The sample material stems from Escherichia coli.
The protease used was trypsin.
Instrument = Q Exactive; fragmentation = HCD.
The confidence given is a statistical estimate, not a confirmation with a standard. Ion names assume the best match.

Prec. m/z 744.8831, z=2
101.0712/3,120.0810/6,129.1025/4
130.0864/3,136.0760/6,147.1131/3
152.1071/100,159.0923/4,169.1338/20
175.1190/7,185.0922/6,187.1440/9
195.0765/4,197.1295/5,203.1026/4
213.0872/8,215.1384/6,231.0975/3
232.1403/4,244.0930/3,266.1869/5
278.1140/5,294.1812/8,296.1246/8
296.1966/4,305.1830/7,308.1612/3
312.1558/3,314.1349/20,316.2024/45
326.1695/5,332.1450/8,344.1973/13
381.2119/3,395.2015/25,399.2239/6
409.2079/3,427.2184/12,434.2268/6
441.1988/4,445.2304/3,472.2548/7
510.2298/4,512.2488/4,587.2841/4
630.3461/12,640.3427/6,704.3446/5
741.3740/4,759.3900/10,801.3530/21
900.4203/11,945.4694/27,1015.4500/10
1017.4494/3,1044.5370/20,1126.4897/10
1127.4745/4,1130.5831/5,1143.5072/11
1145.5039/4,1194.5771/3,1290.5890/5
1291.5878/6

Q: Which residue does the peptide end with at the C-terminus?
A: Lysine, K.

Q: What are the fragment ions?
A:
147.1131 y1 +K
305.1830 y3 +TG
434.2268 y4 +E
630.3461 y5 +K(cr)
759.3900 y6 +E
945.4694 y7 +W
1044.5370 y8 +V
231.0975 b2 +ET
332.1450 b3 +T
445.2304 b4 +I
129.1025 y1-H2O
130.0864 y1-NH3
741.3740 y6-H2O
213.0872 b2-H2O
314.1349 b3-H2O
427.2184 b4-H2O
203.1026 a2
512.2488 int WEK(cr)
159.0923 Imm-W

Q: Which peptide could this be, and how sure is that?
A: ETTIVWEK(cr)ETGK
Match confidence: very likely

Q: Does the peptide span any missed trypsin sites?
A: None.

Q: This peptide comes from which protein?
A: Glycerol kinase (glpK, P0A6F4), residues 85 to 96.

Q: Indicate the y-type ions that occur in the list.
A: y1, y3, y4, y5, y6, y7 and y8.